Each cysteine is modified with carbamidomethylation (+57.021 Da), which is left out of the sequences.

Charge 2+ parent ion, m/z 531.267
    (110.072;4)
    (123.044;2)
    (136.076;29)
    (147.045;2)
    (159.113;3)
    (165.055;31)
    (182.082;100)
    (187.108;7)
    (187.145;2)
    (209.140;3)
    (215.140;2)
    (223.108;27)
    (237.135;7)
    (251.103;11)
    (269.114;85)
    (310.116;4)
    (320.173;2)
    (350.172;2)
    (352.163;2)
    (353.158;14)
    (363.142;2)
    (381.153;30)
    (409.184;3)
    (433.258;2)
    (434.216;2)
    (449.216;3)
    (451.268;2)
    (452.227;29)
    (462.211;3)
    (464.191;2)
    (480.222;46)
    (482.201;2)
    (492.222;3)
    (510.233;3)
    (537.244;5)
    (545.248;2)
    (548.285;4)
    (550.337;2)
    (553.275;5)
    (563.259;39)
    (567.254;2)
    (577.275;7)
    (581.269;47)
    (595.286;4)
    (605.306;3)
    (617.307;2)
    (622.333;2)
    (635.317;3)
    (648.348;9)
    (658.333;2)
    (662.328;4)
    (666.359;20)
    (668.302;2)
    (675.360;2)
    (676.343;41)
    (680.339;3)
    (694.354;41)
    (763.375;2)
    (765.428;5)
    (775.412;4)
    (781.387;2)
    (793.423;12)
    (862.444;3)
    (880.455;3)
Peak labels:
  110.072 H immonium
  136.076 Y immonium
  159.113 int(VS-CO)
  182.082 y1
  187.108 int(VS)
  187.145 int(TI-CO)
  209.140 int(HV-CO)
  215.140 int(TI)
  237.135 int(HV)
  251.103 y2-H2O
  269.114 y2
  310.116 int(GDH)
  350.172 y3-H2O
  352.163 int(DHV)
  353.158 a4
  363.142 b4-H2O
  381.153 b4
  409.184 int(GDHV)
  451.268 int(HVTI)
  452.227 a5
  462.211 b5-H2O
  480.222 b5
  553.275 a6
  563.259 b6-H2O
  581.269 b6
  666.359 a7
  676.343 b7-H2O
  694.354 b7
  765.428 a8
  775.412 b8-H2O
  793.423 b8
  862.444 b9-H2O
  880.455 b9
Peptide call: AGDHVTIVSY, near certain, 99%
Elemental formula: C47H72N12O16
Monoisotopic mass: 1060.5189 Da
Bonds covered: 6 of 9
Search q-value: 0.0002
Measured neutral mass: 1060.519 Da
Specificity: one end was not made by the enzyme
Order not fixed by the main ion series: A1-H4

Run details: Taxonomy: Caenorhabditis elegans. Experimental condition: strain: syp-4::ha(ie29); gfp::cosa-1(meIs8); genotype: HA-tagged SYP-4, GFP-tagged COSA-1; material: meiotic nuclei from germline; time: young adult (48 hours after L1); medium: peptone-enriched nematode growth medium with E. coli OP50; treatment: bait: anti-HA antibody (SYP-4::HA); extract: anti-HA immunoprecipitation, in-gel digestion. Protein cleavage by chymotrypsin.